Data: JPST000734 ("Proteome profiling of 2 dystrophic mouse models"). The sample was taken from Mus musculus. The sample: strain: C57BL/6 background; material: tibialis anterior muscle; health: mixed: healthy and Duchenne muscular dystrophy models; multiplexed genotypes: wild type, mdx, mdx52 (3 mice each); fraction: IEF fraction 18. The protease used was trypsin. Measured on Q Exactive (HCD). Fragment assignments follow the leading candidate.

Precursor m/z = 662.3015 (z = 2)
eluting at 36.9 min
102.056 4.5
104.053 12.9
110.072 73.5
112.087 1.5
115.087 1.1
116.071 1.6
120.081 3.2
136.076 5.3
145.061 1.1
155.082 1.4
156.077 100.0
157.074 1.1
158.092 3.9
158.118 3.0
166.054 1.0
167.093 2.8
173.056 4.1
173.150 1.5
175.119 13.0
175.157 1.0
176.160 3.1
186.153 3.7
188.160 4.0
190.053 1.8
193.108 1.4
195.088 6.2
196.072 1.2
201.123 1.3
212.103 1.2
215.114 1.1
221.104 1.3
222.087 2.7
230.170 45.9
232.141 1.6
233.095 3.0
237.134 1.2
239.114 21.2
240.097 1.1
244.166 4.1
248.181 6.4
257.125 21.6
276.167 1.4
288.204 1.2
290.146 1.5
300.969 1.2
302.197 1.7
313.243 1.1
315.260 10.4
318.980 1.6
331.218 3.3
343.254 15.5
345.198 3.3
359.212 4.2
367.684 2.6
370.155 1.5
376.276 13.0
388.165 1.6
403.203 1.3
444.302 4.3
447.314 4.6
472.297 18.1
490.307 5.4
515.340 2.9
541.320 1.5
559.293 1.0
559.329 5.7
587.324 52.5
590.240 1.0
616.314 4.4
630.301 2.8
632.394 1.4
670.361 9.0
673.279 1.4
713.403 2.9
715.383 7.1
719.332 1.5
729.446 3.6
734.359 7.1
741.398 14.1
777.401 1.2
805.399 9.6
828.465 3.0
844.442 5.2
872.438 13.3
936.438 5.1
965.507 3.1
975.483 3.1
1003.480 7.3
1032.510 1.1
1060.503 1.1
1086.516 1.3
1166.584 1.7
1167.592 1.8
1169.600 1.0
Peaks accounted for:
- 156.077: y1
- 257.125: y2
- 388.165: y3
- 590.240: y5
- 343.254: b1
- 472.297: b2
- 587.324: b3
- 734.359: b4
- 805.399: b5
- 936.438: b6
- 239.114: y2-18
- 370.155: y3-18
- 673.279: y6-64
- 670.361: b4-64
- 741.398: b5-64
- 872.438: b6-64
- 1003.480: b7-64
- 315.260: a1
- 444.302: a2
- 559.329: a3
- 777.401: a5
- 630.301: precursor-64^2+
- 233.095: int MT
- 102.056: immonium E
- 104.053: immonium M
- 110.072: immonium H
- 230.170: intact tag
Hits:
#1 [TMT6plex]-IEDM[Oxidation]AMMTH (prob. 0.50)
#2 [TMT6plex]-LEDM[Oxidation]AMMTH (prob. 0.50)
Mass alone cannot separate the I and L versions.
Neutral mass: 1322.588 Da